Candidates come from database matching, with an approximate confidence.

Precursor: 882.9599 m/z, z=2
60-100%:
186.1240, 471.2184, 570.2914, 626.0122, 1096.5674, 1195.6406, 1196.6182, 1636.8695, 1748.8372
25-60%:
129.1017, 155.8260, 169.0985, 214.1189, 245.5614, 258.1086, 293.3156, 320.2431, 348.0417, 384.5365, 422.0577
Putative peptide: (+57.02)-GVQEVVLTGTNVGSYGK
Confidence in the match: outside chance, 35%
Neutral mass: 1763.905 Da
Annotation:
m/z 1096.5674: y11
m/z 1195.6406: y12
m/z 214.1189: b2
m/z 471.2184: b4
m/z 570.2914: b5
m/z 129.1017: y1-H2O
m/z 186.1240: a2
m/z 258.1086: QE internal

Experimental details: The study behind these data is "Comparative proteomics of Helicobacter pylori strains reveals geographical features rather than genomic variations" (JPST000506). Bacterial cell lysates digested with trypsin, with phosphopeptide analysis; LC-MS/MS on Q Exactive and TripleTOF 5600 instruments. Sample conditions: organism: Helicobacter pylori. Protease used: trypsin.